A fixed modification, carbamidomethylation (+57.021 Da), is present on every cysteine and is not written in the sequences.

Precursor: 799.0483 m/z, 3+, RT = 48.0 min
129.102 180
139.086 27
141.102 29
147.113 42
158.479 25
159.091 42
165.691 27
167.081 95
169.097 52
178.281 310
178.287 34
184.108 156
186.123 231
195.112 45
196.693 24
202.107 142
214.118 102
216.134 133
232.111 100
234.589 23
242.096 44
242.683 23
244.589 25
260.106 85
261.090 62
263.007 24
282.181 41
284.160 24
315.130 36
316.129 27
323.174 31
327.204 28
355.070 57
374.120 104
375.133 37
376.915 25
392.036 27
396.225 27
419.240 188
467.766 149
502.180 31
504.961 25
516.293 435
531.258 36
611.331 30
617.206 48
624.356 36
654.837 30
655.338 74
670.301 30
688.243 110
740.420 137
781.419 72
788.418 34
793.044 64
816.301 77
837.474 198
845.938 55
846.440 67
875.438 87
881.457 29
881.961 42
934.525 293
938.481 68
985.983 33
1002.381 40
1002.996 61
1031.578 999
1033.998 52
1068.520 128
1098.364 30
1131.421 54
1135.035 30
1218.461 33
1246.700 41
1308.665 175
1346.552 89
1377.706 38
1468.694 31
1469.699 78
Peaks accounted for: 129.102 y1-H2O, 147.113 y1, 159.091 imm(W), 195.112 internal PP, 216.134 internal SK, 232.111 a2, 242.096 b2-H2O, 260.106 b2, 261.090 internal ME, 315.130 internal ENA, 316.129 internal EW, 374.120 b3-NH3, 375.133 internal MEN, 419.240 y7++, 467.766 y8++, 502.180 b4-H2O, 516.293 y9++, 531.258 internal WESK, 617.206 b5-NH3, 688.243 b6-NH3, 740.420 y6, 781.419 y13++, 793.044 precursor-H2O+++, 816.301 b7-H2O, 837.474 y7, 845.938 y14++, 846.440 y14++ isotope, 881.457 y15++, 881.961 y15++ isotope, 934.525 y8, 938.481 y16++, 1002.381 b8-H2O, 1002.996 y17++, 1031.578 y9, 1068.520 y18++, 1131.421 b9-H2O, 1218.461 b10-H2O, 1246.700 y11, 1346.552 b11-H2O
Proposed peptide: QMMENAEWESKPPPPGWRPK - 0.99
Modified residues: none; Calculated monoisotopic mass: 2394.1249 Da; Error: -0.8 ppm; Matched intensity: 65%; Organism: Homo sapiens

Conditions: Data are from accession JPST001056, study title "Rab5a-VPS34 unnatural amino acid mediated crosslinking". In terms of species, the sample is from Homo sapiens. Recombinant Rab5a(Q79L, S84BrCO6K)-GTP incubated with VPS34 or complex II; crosslinked product excised from SDS-PAGE gel (~126 kDa), in-gel digested; LC-MS/MS on Orbitrap Fusion Lumos for crosslink identification. The protease here was trypsin. Mass spectrometer: Orbitrap Fusion Lumos.